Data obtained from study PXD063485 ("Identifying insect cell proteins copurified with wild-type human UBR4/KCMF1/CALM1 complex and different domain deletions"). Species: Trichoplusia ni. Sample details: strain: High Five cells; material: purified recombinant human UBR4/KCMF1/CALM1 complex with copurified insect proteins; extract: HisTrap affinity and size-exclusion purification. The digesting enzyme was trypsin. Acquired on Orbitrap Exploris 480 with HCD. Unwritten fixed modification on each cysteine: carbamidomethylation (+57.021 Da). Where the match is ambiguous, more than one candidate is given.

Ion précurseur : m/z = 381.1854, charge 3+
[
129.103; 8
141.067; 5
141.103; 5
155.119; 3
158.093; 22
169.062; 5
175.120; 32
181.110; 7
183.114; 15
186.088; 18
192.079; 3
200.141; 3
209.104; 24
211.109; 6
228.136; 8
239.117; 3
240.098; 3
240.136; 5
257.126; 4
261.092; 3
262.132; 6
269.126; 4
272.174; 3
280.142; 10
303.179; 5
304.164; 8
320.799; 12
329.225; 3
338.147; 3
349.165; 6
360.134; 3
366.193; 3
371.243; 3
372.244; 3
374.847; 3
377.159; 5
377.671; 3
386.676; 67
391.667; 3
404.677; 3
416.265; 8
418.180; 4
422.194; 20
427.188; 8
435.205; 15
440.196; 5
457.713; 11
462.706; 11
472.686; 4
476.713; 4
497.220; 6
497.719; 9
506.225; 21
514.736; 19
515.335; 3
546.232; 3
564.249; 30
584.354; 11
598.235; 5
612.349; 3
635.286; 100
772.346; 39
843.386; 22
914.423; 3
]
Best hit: LNAAHAEMER (confident)
Modifications: none; Molecular formula: C46H76N16O16S; Mass error: -0.2 ppm; Share of listed intensity explained: 71%; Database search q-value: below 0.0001; Source protein: Rho-associated protein kinase let-502 (LOC113493196, A0A7E5VF05); Residues: 627-636; Protein's organism: Trichoplusia ni; Precursor neutral mass: 1140.534 Da; Stretches of unproven order: none
Annotated peaks:
ion	m/z
y1-NH3	158.093
y1	175.120
AH-CO internal	181.110
NA internal	186.088
a2	200.141
AH internal	209.104
b2-NH3	211.109
b2	228.136
NAA internal	257.126
EM internal	261.092
AAH internal	280.142
y2	304.164
HAE internal	338.147
y6-H2O^2	377.671
y6^2	386.676
y3-NH3	418.180
y7^2	422.194
y3	435.205
y8^2	457.713
y9-NH3^2	506.225
y9^2	514.736
y4	564.249
y5	635.286
y6	772.346
y7	843.386
y8	914.423